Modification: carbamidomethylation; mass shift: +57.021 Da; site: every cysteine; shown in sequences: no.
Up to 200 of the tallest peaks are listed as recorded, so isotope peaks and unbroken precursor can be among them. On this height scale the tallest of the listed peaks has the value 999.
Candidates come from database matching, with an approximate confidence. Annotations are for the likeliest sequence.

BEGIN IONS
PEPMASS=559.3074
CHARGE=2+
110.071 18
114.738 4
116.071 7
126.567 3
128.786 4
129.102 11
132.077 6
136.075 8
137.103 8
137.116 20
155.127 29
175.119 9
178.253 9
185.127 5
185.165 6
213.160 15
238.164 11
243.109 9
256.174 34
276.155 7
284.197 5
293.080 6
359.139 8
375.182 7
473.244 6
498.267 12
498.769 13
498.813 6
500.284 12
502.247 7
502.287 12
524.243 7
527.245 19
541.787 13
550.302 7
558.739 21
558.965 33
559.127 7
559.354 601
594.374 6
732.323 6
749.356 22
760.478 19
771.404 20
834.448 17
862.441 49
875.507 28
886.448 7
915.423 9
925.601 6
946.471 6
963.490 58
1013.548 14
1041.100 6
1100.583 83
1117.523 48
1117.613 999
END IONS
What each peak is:
* 137.116 = y1-H2O
* 155.127 = y1
* 238.164 = y2-H2O
* 243.109 = b2
* 256.174 = y2
* 375.182 = b6(2+)
* 473.244 = b8-H2O(2+)
* 502.287 = y8(2+)
* 524.243 = b4
* 550.302 = parent-H2O(2+)
* 594.374 = y5
* 732.323 = b6-NH3
* 749.356 = b6
* 760.478 = y6
* 834.448 = a7
* 862.441 = b7
* 875.507 = y7
* 963.490 = b8
* 1117.613 = parent
ID: NQDR[Label:13C(6)15N(4)]PQLTK[Label:13C(6)15N(2)] [99%]
Molecular formula: C33[13C]12H78N10[15N]6O16
Mass error: -0.3 ppm
Bonds covered: 7 of 8
Source protein: Ceramide synthase 4 (CERS4, Q9HA82)
Species: Homo sapiens
Observed mass: 1116.600 Da
Order not fixed by the main ion series: P5-Q6

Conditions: This sample is of Homo sapiens origin. The sample: strain: Jurkat T cells with heavy-labelled Raji B cells; material: PD-1-OST affinity-purified complexes from cell lysate; extract: Strep-Tactin affinity purification. Protease: trypsin. Instrument | Orbitrap Fusion Lumos. Fragments with a clear isotope pattern were recalculated as singly charged ions.